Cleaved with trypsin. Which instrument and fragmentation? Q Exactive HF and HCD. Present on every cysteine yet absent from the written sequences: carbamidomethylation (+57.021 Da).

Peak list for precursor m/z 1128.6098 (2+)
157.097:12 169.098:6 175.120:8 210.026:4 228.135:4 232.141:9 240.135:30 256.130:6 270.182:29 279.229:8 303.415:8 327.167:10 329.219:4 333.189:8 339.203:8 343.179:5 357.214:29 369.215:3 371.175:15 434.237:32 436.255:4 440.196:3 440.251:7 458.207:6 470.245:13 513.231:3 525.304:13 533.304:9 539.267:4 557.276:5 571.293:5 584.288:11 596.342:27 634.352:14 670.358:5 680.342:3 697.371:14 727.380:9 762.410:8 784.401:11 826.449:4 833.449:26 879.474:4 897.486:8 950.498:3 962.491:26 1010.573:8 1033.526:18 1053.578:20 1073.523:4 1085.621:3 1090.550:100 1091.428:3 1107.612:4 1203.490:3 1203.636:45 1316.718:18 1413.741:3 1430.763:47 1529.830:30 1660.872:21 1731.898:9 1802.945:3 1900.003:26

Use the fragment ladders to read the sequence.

The neutral mass of the precursor (m/z 1128.6098, 2+) is 2255.205 Da.

With water plus a proton (19.018) as the starting point, the y ladder from the C-terminus reads:
y1 175.120: +156.102 = R
y2 232.141: +57.021 = G
y3 333.189: +101.048 = T
y4 434.237: +101.048 = T
y5 533.304: +99.067 = V
y6 634.352: +101.048 = T
y7 762.410: +128.058 = Q
y8 833.449: +71.039 = A
y9 962.491: +129.042 = E
y10 1033.526: +71.035 = A
y11 1090.550: +57.024 = G
y12 1203.636: +113.086 = L/I
y13 1316.718: +113.082 = L/I
y14 1430.763: +114.045 = N
y15 1529.830: +99.067 = V
y16 1660.872: +131.042 = M
y17 1731.898: +71.026 = A
y18 1802.945: +71.047 = A
y19 1900.003: +97.058 = P
Gap between the last y ion and the whole peptide (MH+): 356.21 = residues left unassigned

The b-ion series, read from the N-terminus, with a start of 1.007 (one proton):
b(n) 157.097: +156.090 = possibly R, or G + V
b(n) 270.182: +113.085 = L/I
b(n) 357.214: +87.032 = S
b(n) 525.304: +168.090 = possibly A + P
b(n) 596.342: +71.038 = A
b(n) 727.380: +131.038 = M
b(n) 826.449: +99.069 = V
b(n) 1053.578: +227.129 = possibly A + R, or L/I + N, or Q + V

Sequence with mass gaps: [156.090 Da]LSPAAMVNLLGAEAQTVTTGR. L stands for leucine or isoleucine, which have the same mass.

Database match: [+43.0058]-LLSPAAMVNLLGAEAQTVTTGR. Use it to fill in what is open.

156.090 Da is [+43.0058]-L, whose residues add up to 156.090.
Total: 2255.194 Da calculated, 2255.205 Da from the precursor.

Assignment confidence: 90%
Fragment matches: 175.120 = y1, 232.141 = y2, 333.189 = y3, 434.237 = y4, 533.304 = y5, 634.352 = y6, 762.410 = y7, 833.449 = y8, 962.491 = y9, 1033.526 = y10, 1090.550 = y11, 1203.636 = y12, 1316.718 = y13, 1430.763 = y14, 1529.830 = y15, 1660.872 = y16, 1731.898 = y17, 1802.945 = y18, 1900.003 = y19, 950.498 = y19++, 157.097 = b1, 270.182 = b2, 357.214 = b3, 525.304 = b5, 596.342 = b6, 727.380 = b7, 826.449 = b8, 1053.578 = b10, 1073.523 = y11-NH3, 1413.741 = y14-NH3, 339.203 = b3-H2O, 436.255 = b4-H2O, 329.219 = a3, 169.098 = internal PA, 228.135 = internal NL, 240.135 = internal PAA, 256.130 = internal SPA, 327.167 = internal SPAA, 369.215 = internal LSPA, 371.175 = internal PAAM, 470.245 = internal PAAMV, 584.288 = internal PAAMVN